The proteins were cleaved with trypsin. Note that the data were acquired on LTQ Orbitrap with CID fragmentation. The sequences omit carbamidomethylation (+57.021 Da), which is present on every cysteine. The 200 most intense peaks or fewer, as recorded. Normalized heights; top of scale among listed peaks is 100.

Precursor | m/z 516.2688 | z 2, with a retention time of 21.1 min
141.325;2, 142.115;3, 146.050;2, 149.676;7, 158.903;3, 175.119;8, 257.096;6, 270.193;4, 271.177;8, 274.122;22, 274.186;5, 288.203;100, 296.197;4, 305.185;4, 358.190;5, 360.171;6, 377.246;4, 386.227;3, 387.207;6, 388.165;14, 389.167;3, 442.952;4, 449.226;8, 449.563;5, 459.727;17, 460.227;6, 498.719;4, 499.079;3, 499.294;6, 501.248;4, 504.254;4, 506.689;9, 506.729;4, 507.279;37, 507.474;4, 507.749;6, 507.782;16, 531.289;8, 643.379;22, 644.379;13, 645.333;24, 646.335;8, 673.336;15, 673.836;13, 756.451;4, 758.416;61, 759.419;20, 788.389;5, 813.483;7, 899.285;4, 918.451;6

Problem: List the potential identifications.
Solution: ICLNGAEVR
ID confidence: 99%
Competing matches: n/a

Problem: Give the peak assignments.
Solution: y1 175.119; b2 274.122; y2 274.186; b3 387.207; internal-CLN 388.165; internal-CLN M+1 389.167; y8²⁺ 459.727; y8²⁺ M+1 460.227; b4 501.248; y5 531.289; y6 645.333; y6 M+1 646.335; y7 758.416; y7 M+1 759.419; y8 918.451

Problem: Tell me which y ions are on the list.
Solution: y1, y2, y5, y6, y7 and y8.

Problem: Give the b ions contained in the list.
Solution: b2, b3 and b4.